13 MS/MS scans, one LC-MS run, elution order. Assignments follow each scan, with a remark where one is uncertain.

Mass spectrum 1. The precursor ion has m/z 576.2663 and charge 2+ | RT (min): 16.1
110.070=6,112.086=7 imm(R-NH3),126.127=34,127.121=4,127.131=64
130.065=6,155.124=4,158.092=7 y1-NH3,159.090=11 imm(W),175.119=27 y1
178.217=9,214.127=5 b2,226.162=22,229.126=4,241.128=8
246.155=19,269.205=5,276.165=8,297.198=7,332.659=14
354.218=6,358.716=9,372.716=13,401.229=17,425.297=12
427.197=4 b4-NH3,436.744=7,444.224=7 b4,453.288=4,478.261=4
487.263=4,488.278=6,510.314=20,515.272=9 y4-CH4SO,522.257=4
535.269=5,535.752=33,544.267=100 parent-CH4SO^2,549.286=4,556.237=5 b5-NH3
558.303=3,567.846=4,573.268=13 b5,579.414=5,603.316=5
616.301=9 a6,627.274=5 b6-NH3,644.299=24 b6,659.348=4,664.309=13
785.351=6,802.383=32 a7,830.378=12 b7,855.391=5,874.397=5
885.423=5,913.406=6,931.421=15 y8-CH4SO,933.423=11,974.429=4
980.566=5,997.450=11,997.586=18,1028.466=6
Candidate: RGTEEAWM(+15.99)R (0.85)
Formula: C47H74N16O16S | Mass error: -0.8 ppm | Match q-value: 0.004 | From protein: Inositol monophosphatase (KCV87_23520, A0AA45R261) | Neutral mass: 1150.518 Da

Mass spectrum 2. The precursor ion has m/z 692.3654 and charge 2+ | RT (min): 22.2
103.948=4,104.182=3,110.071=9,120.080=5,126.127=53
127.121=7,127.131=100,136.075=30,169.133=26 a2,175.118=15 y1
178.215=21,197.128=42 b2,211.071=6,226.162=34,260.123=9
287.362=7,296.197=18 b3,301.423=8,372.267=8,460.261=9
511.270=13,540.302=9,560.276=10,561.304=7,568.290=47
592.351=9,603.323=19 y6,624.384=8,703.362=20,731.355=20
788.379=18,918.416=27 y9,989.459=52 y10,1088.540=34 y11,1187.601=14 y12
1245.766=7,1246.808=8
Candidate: VPVVAGEEASAAQR (0.90)
Formula: C58H98N18O21 | Mass error: +0.6 ppm | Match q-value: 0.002 | From protein: Thioesterase family protein (KCV87_08895, A0AA45LD22) | Neutral mass: 1382.716 Da

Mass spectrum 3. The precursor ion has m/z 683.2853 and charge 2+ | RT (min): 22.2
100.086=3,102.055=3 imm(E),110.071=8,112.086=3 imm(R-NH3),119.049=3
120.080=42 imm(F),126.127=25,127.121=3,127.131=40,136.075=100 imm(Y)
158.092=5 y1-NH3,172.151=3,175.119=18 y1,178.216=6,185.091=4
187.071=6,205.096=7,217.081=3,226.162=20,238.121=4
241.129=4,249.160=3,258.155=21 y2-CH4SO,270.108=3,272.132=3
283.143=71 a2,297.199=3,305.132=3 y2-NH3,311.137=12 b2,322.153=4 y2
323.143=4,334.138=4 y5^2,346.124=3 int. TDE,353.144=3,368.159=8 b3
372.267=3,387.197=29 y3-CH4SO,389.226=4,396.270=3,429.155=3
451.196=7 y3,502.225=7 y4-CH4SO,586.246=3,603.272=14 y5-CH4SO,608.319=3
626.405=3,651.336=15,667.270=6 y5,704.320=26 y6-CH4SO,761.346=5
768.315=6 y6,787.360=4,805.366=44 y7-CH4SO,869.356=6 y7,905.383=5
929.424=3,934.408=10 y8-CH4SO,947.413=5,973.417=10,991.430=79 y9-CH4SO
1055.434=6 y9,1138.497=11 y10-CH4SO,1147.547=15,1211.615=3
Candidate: YFGETTTDEM(+15.99)R (0.90)
Formula: C57H84N14O23S | Mass error: +0.4 ppm | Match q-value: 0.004 | From protein: Phosphoribosylformylglycinamidine synthase subunit PurL (purL, A0AA45R244) | Neutral mass: 1364.556 Da

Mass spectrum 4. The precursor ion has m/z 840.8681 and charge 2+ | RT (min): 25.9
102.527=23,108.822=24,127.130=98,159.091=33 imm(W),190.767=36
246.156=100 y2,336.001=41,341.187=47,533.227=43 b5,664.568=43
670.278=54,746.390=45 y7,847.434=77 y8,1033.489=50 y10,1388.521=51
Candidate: WAGM(+15.99)ADADTSAVQDAR (0.90)
Formula: C68H105N21O27S | Mass error: +0.4 ppm | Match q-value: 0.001 | From protein: biotin carboxylase (KCV87_34620, A0AA45R489) | Neutral mass: 1679.722 Da

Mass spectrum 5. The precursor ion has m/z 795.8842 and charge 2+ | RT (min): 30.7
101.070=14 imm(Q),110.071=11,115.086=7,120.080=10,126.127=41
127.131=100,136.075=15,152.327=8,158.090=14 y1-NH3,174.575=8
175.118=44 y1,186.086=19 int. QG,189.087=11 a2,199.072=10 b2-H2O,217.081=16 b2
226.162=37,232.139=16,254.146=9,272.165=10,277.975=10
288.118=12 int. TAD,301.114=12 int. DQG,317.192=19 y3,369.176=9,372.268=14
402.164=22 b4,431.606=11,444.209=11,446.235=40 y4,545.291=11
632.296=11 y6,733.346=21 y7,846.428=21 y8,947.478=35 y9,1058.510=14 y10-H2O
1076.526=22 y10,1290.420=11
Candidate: TDQGIETLTADEAAR (0.99)
Formula: C64H107N19O28 | Mass error: +0.3 ppm | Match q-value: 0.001 | From protein: Catalase (KCV87_19415, A0AA45R1I3) | Neutral mass: 1589.754 Da

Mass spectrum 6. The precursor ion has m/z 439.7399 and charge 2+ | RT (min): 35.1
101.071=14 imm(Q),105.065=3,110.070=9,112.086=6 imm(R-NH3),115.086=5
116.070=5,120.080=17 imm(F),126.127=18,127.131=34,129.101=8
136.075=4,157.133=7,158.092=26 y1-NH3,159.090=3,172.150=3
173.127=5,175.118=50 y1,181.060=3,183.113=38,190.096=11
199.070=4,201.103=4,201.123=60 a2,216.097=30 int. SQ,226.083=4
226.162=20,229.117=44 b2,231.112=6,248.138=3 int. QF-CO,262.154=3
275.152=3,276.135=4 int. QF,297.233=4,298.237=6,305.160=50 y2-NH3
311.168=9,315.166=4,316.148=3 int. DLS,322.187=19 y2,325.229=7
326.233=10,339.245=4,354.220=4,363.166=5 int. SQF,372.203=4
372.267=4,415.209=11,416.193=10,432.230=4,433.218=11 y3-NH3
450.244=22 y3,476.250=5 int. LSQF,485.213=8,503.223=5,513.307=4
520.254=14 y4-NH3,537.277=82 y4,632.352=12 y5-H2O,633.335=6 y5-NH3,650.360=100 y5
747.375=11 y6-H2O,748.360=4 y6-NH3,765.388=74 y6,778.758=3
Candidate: LDLSQFR (0.98)
Formula: C39H63N11O12 | Mass error: -0.6 ppm | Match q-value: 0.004 | From protein: ATP synthase subunit alpha (atpA, A0AA45L3M7) | Neutral mass: 877.465 Da

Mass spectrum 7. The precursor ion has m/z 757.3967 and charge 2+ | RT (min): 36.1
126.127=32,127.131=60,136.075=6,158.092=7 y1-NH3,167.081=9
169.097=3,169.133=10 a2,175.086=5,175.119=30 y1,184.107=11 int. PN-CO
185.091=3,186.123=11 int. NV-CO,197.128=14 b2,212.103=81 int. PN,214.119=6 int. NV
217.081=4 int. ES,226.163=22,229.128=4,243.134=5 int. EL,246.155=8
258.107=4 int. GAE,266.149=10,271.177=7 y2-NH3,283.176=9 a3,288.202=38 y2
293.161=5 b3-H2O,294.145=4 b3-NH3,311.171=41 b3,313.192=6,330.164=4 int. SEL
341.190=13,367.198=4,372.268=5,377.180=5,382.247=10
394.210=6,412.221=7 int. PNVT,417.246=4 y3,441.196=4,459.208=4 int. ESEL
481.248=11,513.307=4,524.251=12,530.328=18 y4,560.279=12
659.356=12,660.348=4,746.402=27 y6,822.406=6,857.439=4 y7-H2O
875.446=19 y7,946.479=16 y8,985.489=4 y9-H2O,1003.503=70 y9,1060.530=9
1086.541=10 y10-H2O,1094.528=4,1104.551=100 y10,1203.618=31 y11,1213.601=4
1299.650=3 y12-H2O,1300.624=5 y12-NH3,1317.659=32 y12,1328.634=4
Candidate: VPNVTGAESELEIR (0.99)
Formula: C64H108N18O24 | Mass error: +0.3 ppm | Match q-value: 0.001 | From protein: YciI family protein (KCV87_24915, A0AA45L3T0) | Neutral mass: 1512.779 Da

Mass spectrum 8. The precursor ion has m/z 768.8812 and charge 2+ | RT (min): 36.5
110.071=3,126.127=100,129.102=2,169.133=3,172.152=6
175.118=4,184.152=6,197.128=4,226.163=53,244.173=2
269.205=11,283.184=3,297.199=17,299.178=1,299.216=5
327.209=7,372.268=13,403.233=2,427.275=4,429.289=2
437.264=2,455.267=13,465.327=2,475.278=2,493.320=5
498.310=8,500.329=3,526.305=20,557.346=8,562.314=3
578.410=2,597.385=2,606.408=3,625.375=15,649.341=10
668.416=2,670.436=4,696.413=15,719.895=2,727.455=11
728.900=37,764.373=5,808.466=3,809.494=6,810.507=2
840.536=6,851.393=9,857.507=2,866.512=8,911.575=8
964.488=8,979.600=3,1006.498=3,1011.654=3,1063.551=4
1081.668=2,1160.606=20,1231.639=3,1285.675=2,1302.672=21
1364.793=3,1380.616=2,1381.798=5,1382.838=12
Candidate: no peptide assigned
Neutral mass: 1535.748 Da

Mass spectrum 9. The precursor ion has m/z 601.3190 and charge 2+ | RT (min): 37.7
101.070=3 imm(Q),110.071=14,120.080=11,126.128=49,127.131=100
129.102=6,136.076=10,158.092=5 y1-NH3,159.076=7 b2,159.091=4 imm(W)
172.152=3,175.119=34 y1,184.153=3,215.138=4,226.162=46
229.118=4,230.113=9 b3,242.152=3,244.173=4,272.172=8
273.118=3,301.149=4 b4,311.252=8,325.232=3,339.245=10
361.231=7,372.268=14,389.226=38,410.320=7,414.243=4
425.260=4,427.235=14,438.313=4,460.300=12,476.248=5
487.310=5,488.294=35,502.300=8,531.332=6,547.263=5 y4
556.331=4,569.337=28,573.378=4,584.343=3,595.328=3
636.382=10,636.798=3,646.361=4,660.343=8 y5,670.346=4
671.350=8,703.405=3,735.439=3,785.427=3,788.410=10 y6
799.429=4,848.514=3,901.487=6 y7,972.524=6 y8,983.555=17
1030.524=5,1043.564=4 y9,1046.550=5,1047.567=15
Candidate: SAAALQLWGER (0.90)
Formula: C53H84N16O16 | Mass error: -1.4 ppm | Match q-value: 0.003 | From protein: Precorrin-8X methylmutase (KCV87_11255, A0AA45R622) | Neutral mass: 1200.623 Da

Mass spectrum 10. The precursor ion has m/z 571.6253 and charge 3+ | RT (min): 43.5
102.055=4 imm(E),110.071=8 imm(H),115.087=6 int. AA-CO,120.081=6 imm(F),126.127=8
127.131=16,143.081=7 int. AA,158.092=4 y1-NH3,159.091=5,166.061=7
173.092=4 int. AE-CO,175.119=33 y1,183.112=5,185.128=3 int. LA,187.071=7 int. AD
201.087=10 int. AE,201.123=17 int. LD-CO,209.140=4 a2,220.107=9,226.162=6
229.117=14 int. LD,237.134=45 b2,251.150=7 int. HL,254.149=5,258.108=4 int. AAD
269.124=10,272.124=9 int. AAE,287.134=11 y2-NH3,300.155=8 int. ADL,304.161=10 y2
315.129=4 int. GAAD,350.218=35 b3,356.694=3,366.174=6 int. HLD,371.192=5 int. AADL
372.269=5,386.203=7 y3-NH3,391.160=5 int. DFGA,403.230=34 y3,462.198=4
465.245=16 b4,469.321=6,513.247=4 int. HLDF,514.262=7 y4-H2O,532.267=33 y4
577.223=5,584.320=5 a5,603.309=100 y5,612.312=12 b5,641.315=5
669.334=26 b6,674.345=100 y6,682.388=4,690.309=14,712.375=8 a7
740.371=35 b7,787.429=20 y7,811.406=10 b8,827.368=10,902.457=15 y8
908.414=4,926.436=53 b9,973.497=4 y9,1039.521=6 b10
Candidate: VHLDFGAADLAAEVER (0.99)
Formula: C75H117N21O25 | Mass error: +0.7 ppm | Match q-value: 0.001 | From protein: VOC family protein (KCV87_26695, A0AA45L530) | Neutral mass: 1711.854 Da

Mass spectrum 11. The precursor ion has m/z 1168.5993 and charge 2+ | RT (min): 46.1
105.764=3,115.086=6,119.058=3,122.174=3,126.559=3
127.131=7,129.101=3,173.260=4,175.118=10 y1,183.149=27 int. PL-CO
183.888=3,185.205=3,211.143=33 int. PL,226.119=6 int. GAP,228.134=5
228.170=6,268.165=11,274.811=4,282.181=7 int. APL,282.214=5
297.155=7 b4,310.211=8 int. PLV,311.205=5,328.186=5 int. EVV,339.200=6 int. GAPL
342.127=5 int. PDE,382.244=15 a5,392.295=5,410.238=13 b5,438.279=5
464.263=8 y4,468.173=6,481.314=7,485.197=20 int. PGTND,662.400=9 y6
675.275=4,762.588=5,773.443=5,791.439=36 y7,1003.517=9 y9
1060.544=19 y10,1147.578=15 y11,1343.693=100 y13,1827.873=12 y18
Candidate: AGAPLVPGTNDPVSGPDEVVAFAR (0.90)
Formula: C103H162N28O34 | Mass error: +1.4 ppm | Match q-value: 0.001 | From protein: Biotin-dependent acyl-coenzyme A carboxylase alpha3 subunit (KCV87_23990, A0AA45L456) | Neutral mass: 2335.184 Da

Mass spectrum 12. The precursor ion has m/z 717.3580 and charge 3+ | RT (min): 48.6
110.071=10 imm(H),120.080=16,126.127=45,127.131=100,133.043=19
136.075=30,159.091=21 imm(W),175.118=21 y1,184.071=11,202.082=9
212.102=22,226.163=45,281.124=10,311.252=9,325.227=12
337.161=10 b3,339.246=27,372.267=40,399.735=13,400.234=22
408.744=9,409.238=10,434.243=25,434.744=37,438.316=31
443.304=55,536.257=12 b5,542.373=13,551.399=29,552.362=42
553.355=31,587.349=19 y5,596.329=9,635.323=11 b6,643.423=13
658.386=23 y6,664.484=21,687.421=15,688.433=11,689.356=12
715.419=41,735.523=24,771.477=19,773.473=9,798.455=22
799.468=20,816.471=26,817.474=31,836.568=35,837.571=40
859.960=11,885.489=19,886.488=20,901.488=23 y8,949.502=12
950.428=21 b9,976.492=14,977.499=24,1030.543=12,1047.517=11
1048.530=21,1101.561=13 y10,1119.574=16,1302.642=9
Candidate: AQHAQVADEVAEGWAAVLER (0.90)
Formula: C93H144N28O31 | Mass error: -1.4 ppm | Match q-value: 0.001 | From protein: DegT/DnrJ/EryC1/StrS family aminotransferase (KCV87_11480, A0AA45LC86) | Neutral mass: 2149.052 Da

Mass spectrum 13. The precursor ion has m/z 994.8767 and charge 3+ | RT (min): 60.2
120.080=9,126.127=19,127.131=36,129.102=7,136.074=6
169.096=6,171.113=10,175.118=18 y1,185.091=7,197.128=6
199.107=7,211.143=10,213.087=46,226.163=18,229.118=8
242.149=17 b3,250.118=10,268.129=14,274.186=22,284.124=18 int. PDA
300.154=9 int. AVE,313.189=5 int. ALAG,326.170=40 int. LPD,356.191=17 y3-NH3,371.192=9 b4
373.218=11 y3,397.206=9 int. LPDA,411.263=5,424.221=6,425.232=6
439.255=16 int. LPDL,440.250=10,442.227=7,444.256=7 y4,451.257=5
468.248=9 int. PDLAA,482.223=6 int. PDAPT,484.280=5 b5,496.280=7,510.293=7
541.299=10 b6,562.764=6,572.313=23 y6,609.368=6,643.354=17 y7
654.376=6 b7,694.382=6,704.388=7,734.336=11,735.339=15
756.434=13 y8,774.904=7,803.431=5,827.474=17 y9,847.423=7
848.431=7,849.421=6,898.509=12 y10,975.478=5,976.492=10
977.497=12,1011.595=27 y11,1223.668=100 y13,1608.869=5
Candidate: AAVELGLPDLLPDAPTSVPDLAALAGAAPTR (0.99)
Formula: C133H220N34O43 | Mass error: +0.3 ppm | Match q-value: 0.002 | From protein: O-methyltransferase family 2 (KCV87_04075, A0A1U9Y7P9) | Neutral mass: 2981.608 Da

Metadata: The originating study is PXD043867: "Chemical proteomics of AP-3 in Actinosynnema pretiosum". The sample derives from Actinosynnema pretiosum. Enzymatic digestion was performed using trypsin. Instrument: Orbitrap Fusion Lumos, HCD.